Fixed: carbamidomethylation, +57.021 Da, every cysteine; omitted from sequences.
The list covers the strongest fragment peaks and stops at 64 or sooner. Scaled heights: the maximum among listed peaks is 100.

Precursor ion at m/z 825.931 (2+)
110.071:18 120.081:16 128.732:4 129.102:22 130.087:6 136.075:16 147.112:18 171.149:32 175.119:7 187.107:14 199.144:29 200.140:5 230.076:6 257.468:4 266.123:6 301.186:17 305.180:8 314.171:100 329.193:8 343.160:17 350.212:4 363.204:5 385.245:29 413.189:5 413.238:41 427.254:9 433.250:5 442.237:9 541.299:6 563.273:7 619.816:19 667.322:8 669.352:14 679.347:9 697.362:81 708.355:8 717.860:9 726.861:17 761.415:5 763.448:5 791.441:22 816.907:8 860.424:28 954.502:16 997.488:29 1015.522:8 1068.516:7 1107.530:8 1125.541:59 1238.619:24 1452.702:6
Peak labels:
m/z 147.112: y1
m/z 305.180: y3
m/z 442.237: y4
m/z 697.362: y7
m/z 860.424: y8
m/z 997.488: y9
m/z 1068.516: y10
m/z 1125.541: y11
m/z 563.273: y11^2
m/z 1238.619: y12
m/z 619.816: y12^2
m/z 669.352: y13^2
m/z 1452.702: y14
m/z 726.861: y14^2
m/z 199.144: b2
m/z 314.171: b3
m/z 413.238: b4
m/z 791.441: b8
m/z 954.502: b9
m/z 129.102: y1-18
m/z 130.087: y1-17
m/z 200.140: y2-18
m/z 679.347: y7-18
m/z 1107.530: y11-18
m/z 717.860: y14-18^2
m/z 708.355: b14-18^2
m/z 171.149: a2
m/z 385.245: a4
m/z 763.448: a8
m/z 266.123: internal GAH
m/z 427.254: internal VDVI
m/z 110.071: imm(H)
m/z 136.075: imm(Y)
Top hit: VVDVIGAHYPGTHSAK
Estimated probability: 0.99
Modifications: none
Elemental formula: C74H115N21O22
Calculated mass: 1649.8526 Da
Matched intensity: 83%
Backbone bonds with an ion: 11 of 15
Protein match: Galactocerebrosidase (GALC, P54803)
Observed mass: 1649.847 Da
Residues whose order the peaks leave open: P10-T12, S14-A15

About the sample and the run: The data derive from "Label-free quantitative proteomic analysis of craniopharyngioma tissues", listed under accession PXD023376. Sample species: Homo sapiens. Sample conditions: material: tumor tissue; clinical group: adamantinomatous craniopharyngioma. The digestion used trypsin. For these measurements the instrument was Q Exactive Plus and fragmentation was done by HCD.